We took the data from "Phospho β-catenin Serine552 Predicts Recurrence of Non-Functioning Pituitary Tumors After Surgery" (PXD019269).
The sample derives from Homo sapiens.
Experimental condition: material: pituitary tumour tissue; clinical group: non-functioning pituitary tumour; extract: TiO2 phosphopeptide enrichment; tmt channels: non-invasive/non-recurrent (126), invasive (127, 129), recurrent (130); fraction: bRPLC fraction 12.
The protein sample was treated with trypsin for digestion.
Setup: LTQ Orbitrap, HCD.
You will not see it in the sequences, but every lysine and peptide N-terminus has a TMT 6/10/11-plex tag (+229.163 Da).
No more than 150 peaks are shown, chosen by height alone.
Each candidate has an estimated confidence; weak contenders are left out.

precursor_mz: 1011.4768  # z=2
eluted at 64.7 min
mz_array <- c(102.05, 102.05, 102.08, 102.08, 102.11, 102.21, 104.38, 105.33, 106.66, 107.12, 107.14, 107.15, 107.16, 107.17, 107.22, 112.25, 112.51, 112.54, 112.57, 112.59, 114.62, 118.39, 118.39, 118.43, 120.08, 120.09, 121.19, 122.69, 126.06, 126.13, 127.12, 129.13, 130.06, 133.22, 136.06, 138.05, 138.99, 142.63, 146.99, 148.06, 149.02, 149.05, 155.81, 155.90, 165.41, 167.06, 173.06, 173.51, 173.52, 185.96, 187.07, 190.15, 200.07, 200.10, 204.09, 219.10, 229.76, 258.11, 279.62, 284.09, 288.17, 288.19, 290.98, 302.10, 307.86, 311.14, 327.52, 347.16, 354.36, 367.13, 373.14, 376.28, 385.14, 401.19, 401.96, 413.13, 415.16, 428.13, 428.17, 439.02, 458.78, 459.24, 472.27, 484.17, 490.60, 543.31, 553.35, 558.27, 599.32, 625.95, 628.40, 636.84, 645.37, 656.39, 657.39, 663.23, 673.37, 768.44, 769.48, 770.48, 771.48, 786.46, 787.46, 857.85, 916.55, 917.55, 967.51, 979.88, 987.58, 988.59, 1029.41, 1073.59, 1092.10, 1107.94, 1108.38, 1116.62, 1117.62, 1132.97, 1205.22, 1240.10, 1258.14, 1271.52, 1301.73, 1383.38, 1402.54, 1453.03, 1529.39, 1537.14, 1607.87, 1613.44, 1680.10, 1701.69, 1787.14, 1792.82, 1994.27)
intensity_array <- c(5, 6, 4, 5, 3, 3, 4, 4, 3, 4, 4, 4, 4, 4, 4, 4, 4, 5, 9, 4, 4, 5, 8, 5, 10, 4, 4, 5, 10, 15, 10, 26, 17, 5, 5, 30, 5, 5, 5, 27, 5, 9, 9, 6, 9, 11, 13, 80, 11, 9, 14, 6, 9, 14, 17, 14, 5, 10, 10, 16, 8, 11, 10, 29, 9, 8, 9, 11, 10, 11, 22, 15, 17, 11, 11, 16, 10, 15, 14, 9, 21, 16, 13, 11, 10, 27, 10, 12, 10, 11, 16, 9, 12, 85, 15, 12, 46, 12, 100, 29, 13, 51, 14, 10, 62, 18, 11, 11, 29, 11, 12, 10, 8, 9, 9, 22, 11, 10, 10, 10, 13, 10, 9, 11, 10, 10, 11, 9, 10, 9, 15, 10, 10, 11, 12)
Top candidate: QNALLFAEEEDGEAGAE (99%)
PTMs: only the fixed ones; Chemical formula: C83[13C]4H133N20[15N]O34; Precursor error: -1.9 ppm; Intensity explained: 36%; Bond coverage: 10 of 16; Species: Homo sapiens; Termini: one end was not made by the enzyme
Fragment matches:
mz,ion
148.06,y1
219.10,y2
347.16,y4
472.27,b2
543.31,b3
656.39,b4
769.48,b5
916.55,b6
987.58,b7
1116.62,b8
258.11,y3-H2O
628.40,a4
200.10,internal AGA
284.09,internal EDG-H2O
302.10,internal EDG
373.14,internal DGEA
102.05,imm(E)
120.08,imm(F)
126.13,reporter ion
127.12,reporter ion
129.13,reporter ion
657.39,b4 13C
770.48,b5 13C
771.48,b5 13C2
917.55,b6 13C
988.59,b7 13C
1117.62,b8 13C